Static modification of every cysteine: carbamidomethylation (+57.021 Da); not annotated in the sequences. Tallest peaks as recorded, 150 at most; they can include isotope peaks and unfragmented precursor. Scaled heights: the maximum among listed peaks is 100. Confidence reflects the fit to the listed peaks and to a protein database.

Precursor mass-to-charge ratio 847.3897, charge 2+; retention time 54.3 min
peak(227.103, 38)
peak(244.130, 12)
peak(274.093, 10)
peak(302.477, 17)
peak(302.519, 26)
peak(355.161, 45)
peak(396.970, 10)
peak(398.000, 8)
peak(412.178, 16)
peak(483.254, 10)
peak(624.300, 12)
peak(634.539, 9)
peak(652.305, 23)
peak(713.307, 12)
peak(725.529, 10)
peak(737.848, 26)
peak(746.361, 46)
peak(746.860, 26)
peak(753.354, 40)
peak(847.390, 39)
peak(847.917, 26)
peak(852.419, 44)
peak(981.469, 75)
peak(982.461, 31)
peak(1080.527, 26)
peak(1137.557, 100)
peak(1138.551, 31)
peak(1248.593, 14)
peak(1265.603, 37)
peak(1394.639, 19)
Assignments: 652.305 y5, 753.354 y6, 852.419 y7, 981.469 y8, 1080.527 y9, 1137.557 y10, 1265.603 y11, 1394.639 y12, 746.361 y13²⁺, 713.307 b7, 1248.593 y11-NH3, 624.300 y11-H2O²⁺, 737.848 y13-NH3²⁺, 847.390 prec²⁺, 227.103 internal PE, 355.161 internal PEQ, 746.860 y13²⁺ 13C, 1138.551 y10 13C
Proposed peptide: SDPEQGVEVTGQYER
How sure: 0.99
Modified residues: none
Formula: C70H108N20O29
Calculated monoisotopic mass: 1692.7591 Da
Precursor error: +3.4 ppm
Backbone bonds with an ion: 9 of 14
Species: Homo sapiens
Cleavage: one end was not made by the enzyme
Order not fixed by the main ion series: S1-D2, G11-R15

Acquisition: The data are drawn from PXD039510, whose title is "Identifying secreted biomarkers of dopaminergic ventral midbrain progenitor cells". Derived from Homo sapiens. Recorded for this sample: method: label-free LC-MS/MS, Q Exactive HF-X. Digestion of the proteins employed trypsin. The experiment used HCD for fragmentation.